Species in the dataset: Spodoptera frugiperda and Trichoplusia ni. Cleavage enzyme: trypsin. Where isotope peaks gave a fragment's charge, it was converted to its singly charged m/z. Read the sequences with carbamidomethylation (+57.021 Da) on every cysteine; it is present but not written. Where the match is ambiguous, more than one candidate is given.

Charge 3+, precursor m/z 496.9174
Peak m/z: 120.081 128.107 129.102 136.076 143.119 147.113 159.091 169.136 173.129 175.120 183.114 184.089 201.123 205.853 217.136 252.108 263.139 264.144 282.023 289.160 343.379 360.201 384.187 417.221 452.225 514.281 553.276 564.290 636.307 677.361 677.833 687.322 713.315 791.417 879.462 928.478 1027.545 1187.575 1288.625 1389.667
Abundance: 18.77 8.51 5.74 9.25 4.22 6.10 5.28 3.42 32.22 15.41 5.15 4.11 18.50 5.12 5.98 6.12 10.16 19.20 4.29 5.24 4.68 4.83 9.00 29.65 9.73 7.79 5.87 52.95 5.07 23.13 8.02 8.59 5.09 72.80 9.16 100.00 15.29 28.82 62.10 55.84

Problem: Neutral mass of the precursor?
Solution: By the relation M = (m/z − 1.00728) × 3, M is 1487.730 Da.

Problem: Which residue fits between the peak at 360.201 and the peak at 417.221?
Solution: The gap is 57.020, which matches glycine (G), residue mass 57.021.

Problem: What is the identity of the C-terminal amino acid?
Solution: R, arginine.

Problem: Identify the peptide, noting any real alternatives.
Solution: VTTCVHNLFGGQR (0.99)

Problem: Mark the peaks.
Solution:
175.12 y1
360.20 y3
417.22 y4
564.29 y5
791.42 y7
928.48 y8
1027.55 y9
514.28 y9++
1187.58 y10
1288.63 y11
1389.67 y12
201.12 b2
636.31 y11-NH3++
183.11 b2-H2O
173.13 a2
252.11 int HN
120.08 Imm-F

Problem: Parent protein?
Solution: Oxysterol-binding protein (LOC118277553, A0A9R0DGE4, Spodoptera frugiperda), residues 1958 to 1970 (not unique: other genes encoding it, 2).

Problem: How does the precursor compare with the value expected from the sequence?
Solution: Referenced to the computed m/z of 496.9174, the error is 0.0 ppm.